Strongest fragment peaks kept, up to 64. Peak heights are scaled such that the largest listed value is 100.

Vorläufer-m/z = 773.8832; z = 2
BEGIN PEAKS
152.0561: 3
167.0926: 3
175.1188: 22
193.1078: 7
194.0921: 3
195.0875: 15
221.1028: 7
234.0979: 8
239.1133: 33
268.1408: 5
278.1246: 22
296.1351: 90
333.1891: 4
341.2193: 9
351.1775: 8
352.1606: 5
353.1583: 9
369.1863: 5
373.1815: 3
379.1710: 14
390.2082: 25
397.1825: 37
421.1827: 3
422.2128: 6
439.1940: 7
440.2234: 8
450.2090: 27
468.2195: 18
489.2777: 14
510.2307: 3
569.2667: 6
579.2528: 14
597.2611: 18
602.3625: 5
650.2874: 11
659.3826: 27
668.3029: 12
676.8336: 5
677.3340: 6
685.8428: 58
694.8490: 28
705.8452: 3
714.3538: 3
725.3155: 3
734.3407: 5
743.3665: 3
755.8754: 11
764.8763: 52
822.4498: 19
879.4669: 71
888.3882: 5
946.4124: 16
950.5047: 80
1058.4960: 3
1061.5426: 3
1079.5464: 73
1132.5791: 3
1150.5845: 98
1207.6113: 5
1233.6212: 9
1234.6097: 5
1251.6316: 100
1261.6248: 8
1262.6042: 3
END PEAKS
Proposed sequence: TGHTAEAGYGLVGSAR (confidence 0.99)
Modifications: none | Theoretical neutral mass: 1545.7536 Da | Precursor error: -1.1 ppm | Bond coverage: 13 of 15 | Source protein: serine-type D-Ala-D-Ala carboxypeptidase (SPO2739, Q5LPW0) | Protein positions: 223-238 | Organism: Ruegeria pomeroyi | Precursor neutral mass: 1545.752 Da | Residues the ladder does not order: T1-G2, S14-A15
Assigned peaks:
BEGIN PEAKS
152.0561: 3 ?
167.0926: 3 int. GH-CO
175.1188: 22 y_1
193.1078: 7 ?
194.0921: 3 ?
195.0875: 15 int. GH
221.1028: 7 int. HT-H2O
234.0979: 8 ?
239.1133: 33 int. HT
268.1408: 5 a_3
278.1246: 22 b_3-H2O
296.1351: 90 b_3
333.1891: 4 y_3
341.2193: 9 ?
351.1775: 8 ?
352.1606: 5 ?
353.1583: 9 ?
369.1863: 5 a_4
373.1815: 3 y_4-NH3
379.1710: 14 b_4-H2O
390.2082: 25 y_4
397.1825: 37 b_4
421.1827: 3 ?
422.2128: 6 ?
439.1940: 7 int. HTAE
440.2234: 8 a_5
450.2090: 27 b_5-H2O
468.2195: 18 b_5
489.2777: 14 y_5
510.2307: 3 ?
569.2667: 6 a_6
579.2528: 14 b_6-H2O
597.2611: 18 b_6
602.3625: 5 y_6
650.2874: 11 b_7-H2O
659.3826: 27 y_7
668.3029: 12 b_7
676.8336: 5 ?
677.3340: 6 ?
685.8428: 58 y_14-H2O^2
694.8490: 28 y_14^2
705.8452: 3 ?
714.3538: 3 y_15-H2O^2
725.3155: 3 b_8
734.3407: 5 ?
743.3665: 3 ?
755.8754: 11 ?
764.8763: 52 parent-H2O^2
822.4498: 19 y_8
879.4669: 71 y_9
888.3882: 5 b_9
946.4124: 16 ?
950.5047: 80 y_10
1058.4960: 3 b_11
1061.5426: 3 y_11-H2O
1079.5464: 73 y_11
1132.5791: 3 y_12-H2O
1150.5845: 98 y_12
1207.6113: 5 ?
1233.6212: 9 y_13-H2O
1234.6097: 5 y_13-NH3
1251.6316: 100 y_13
1261.6248: 8 ?
1262.6042: 3 ?
END PEAKS

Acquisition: Organisms in this study: Alteromonas macleodii and Ruegeria pomeroyi DSS-3. The sample: strain: DSS-3; material: cells; medium: acetate. The peptides come from proteins digested with trypsin. Acquisition was done on Orbitrap Fusion.